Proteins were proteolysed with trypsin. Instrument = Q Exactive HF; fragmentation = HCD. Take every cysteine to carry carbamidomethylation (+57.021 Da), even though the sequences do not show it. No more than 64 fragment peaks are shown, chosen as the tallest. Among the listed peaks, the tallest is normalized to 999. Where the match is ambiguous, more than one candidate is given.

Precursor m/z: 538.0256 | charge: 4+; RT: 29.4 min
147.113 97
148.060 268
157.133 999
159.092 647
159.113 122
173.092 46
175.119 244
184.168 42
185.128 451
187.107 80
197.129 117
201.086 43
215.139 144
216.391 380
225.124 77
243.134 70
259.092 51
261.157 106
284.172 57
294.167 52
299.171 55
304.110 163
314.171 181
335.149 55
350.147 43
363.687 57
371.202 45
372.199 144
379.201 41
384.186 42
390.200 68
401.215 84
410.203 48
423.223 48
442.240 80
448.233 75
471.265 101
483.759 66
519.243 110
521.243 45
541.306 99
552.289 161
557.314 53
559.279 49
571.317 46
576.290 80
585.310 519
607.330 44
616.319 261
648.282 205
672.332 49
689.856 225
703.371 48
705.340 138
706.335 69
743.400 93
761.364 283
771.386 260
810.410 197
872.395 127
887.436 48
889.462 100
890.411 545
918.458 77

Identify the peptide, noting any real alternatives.
SRLNNWFQHRPPGASPER
P(correct): 99%
Runners-up: none

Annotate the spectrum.
m/z 159.092: immonium W
m/z 175.119: y1
m/z 384.186: y3-17
m/z 401.215: y3
m/z 410.203: int(PPGAS)
m/z 471.265: b4
m/z 483.759: y9^2
m/z 552.289: y10^2
m/z 557.314: a5
m/z 559.279: y5
m/z 585.310: b5
m/z 616.319: y11^2
m/z 689.856: y12^2
m/z 743.400: a6
m/z 771.386: b6
m/z 810.410: y8
m/z 918.458: b7
Apparently also in the isolation window: AIEIEEENK (2+, m/z 537.77): y1 147.113, b2 185.128, y2 261.157, b3 314.171, y3 390.200, y4 519.243, y5 648.282, y6 761.364, y7 890.411